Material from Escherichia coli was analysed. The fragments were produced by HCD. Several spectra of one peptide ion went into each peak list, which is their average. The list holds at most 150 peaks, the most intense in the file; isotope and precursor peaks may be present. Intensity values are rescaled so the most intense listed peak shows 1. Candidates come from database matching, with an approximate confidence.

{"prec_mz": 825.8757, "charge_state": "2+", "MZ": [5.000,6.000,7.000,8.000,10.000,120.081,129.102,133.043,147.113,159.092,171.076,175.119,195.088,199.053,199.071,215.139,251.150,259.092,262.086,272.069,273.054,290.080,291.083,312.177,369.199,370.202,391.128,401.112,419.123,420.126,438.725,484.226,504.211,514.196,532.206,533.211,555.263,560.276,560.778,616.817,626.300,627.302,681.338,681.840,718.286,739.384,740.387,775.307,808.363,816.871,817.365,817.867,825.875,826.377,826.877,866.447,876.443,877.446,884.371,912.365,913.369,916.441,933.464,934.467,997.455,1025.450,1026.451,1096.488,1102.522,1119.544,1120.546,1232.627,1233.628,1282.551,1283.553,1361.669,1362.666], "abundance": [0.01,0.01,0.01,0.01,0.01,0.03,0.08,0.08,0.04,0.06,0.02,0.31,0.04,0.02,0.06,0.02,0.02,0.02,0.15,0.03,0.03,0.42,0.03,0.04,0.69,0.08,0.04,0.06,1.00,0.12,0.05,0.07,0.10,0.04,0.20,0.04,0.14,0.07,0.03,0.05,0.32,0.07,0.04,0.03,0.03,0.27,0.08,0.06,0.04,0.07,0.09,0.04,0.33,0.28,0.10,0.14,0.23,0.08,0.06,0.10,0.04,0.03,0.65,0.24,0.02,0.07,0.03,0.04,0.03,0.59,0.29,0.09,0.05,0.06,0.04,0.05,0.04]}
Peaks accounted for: 175.119 = y1+ +R, 312.177 = y2+ +H, 369.199 = y3+ +G, 484.226 = y4+ +D, 555.263 = y5+ +A, 626.300 = y6+ +A, 739.384 = y7+ +L, 876.443 = y8+ +H, 438.725 = y8++, 933.464 = y9+ +G, 1119.544 = y10+ +W, 560.276 = y10++, 1232.627 = y11+ +I, 616.817 = y11++, 1361.669 = y12+ +E, 681.338 = y12++, 290.080 = b2+ +C[Carbamidomethyl]E, 419.123 = b3+ +E, 532.206 = b4+ +I, 718.286 = b5+ +W, 775.307 = b6+ +G, 912.365 = b7+ +H, 1025.450 = b8+ +L, 1096.488 = b9+ +A, 1282.551 = b11+ +AD, 916.441 = y9-NH3+, 1102.522 = y10-NH3+, 272.069 = b2-H2O+, 401.112 = b3-H2O+, 514.196 = b4-H2O+, 133.043 = a1+, 262.086 = a2+, 391.128 = a3+, 504.211 = a4+, 884.371 = a7+, 997.455 = a8+, 816.871 = prec-H2O++, 817.365 = prec-NH3++, 825.875 = prec++, 195.088 = internal GH, 251.150 = internal HL, 259.092 = internal EE, 159.092 = W immonium, 291.083 = b2+ isotope, 370.202 = y3+ isotope, 420.126 = b3+ isotope, 533.211 = b4+ isotope, 560.778 = y10++ isotope, 627.302 = y6+ isotope, 681.840 = y12++ isotope, 740.387 = y7+ isotope, 817.867 = prec-NH3++ isotope, 826.377 = prec++ isotope, 826.877 = prec++ 2nd isotope, 877.446 = y8+ isotope, 913.369 = b7+ isotope, 934.467 = y9+ isotope, 1026.451 = b8+ isotope, 1120.546 = y10+ isotope, 1233.628 = y11+ isotope, 1283.553 = b11+ isotope, 1362.666 = y12+ isotope
Possible sequences: {"C[Carbamidomethyl]EEIWGHLAADGHR": "99%"}
Calculated monoisotopic mass: 1649.7369 Da; Source protein: ATP-dependent RNA helicase RhlB (rhlB, P0A8J8); Location: 269-282; Taxon: Escherichia coli; Residues whose order the peaks leave open: C1-E2